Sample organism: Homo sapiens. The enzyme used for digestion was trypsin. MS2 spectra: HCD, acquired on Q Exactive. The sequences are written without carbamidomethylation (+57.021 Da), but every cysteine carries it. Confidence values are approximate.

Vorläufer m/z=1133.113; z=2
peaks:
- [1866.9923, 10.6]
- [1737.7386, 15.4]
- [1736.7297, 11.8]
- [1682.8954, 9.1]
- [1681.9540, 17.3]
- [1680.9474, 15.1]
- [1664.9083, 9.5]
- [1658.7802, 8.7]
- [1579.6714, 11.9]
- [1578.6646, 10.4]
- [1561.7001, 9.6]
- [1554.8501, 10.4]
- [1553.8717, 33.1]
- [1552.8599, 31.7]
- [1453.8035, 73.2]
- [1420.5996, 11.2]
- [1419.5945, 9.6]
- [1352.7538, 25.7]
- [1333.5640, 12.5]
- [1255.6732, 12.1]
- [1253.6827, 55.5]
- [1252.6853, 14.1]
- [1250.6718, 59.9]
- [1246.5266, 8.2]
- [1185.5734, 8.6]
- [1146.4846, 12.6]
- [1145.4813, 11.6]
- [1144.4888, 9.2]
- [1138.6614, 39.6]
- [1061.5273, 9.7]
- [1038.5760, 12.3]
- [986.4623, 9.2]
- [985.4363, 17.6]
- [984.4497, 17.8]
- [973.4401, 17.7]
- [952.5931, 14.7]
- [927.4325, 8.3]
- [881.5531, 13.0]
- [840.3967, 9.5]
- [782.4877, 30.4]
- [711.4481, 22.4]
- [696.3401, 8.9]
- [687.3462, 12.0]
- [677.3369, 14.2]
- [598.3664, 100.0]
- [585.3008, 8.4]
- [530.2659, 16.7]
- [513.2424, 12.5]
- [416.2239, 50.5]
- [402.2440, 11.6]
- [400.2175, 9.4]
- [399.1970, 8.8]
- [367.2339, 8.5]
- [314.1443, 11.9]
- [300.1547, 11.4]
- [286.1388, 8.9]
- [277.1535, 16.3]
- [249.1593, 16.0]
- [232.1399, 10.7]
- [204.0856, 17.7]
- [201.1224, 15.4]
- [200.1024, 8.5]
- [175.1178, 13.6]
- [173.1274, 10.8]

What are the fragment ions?
y6 (598.3664); y15 (1453.8035); y13 (1253.6827); y12 (1138.6614); y16 13C (1553.8717); y16 (1552.8599); y8 (782.4877); y14 (1352.7538); y7 (711.4481); y17 13C (1681.9540); b2 (201.1224); y17 (1680.9474); y10 (952.5931); y1 (175.1178); y9 (881.5531); QGQ internal (314.1443); y4 (402.2440); EAV internal (300.1547); a2 (173.1274); y2 (232.1399); b4 (400.2175); b7-NH3 (696.3401); AQ internal (200.1024); PVAV internal (367.2339); b6 (585.3008)

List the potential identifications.
SLAQGQQVTVDGEAVALPVAVGR, 99%

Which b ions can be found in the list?
b2, b4 and b6.

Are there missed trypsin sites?
None were missed.